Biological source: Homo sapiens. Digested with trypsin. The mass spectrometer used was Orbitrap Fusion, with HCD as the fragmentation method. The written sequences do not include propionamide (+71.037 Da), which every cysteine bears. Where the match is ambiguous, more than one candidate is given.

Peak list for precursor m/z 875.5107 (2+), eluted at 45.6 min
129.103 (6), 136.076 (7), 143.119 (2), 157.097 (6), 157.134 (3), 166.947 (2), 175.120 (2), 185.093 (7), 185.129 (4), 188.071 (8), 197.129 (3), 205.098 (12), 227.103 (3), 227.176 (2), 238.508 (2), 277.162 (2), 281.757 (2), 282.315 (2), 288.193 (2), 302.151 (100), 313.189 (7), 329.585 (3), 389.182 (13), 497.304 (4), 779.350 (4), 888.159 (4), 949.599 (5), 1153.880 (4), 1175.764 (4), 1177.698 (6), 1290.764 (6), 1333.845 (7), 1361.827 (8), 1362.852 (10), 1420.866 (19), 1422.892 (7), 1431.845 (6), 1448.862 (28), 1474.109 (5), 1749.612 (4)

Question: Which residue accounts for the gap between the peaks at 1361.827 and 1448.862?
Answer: A residue mass of 87.032, that of serine (S), matches the observed gap of 87.035.

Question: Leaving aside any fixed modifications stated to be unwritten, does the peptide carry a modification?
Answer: No, there is none to report.

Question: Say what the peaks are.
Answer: 205.098 y1 +W; 302.151 y2 +P; 389.182 y3 +S; 185.129 b2 +AL; 313.189 b3 +Q; 497.304 b5 +LA; 1177.698 b11; 1361.827 b13 +LA; 1448.862 b14 +S; 1431.845 b14-NH3; 157.134 a2; 1420.866 a14; 157.097 int. SP-CO; 185.093 int. SP; 197.129 int. PV; 227.176 int. LL

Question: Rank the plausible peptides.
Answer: ALQLAQRPVSLLASPW (99%)

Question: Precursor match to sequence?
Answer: By calculation the m/z is 875.5041, which means an error of +7.5 ppm.